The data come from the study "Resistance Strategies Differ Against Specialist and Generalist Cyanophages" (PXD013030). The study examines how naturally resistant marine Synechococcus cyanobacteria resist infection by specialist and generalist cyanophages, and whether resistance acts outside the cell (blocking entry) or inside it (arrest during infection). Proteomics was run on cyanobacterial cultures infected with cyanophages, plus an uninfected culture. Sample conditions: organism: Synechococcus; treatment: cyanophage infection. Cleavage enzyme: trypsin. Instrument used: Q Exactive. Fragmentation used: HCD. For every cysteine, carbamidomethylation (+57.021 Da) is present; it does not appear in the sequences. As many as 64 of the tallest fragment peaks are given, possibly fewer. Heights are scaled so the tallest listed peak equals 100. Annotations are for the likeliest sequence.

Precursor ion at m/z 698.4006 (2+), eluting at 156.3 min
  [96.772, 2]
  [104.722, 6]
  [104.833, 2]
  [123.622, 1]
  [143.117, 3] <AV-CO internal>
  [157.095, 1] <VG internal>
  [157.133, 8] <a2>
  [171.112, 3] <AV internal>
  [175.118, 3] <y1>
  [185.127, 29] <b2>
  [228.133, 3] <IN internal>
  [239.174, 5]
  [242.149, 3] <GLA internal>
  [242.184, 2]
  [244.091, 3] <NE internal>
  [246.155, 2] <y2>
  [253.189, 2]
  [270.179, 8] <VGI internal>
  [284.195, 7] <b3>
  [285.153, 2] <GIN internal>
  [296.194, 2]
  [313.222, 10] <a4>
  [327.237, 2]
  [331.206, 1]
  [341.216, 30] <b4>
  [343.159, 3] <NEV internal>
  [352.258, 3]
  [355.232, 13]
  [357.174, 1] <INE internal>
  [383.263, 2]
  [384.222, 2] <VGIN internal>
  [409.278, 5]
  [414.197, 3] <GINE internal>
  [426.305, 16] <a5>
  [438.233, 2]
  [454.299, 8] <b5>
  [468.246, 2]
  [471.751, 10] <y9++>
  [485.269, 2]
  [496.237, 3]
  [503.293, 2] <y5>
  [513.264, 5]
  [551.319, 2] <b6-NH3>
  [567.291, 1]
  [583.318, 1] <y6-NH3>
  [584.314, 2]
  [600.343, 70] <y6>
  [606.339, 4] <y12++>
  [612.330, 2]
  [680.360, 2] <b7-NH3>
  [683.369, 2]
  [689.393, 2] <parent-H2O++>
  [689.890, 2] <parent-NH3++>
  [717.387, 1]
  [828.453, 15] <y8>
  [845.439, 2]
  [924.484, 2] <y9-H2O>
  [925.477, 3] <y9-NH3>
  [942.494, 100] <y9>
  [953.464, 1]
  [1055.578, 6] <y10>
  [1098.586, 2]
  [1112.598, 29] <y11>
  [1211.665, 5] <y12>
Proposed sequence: LAVGINEVPSGLAR
How sure: 0.99
Mods: none | Elemental formula: C61H106N18O19 | Monoisotopic mass: 1394.7882 Da | Error: -1.1 ppm | Share of listed intensity explained: 84% | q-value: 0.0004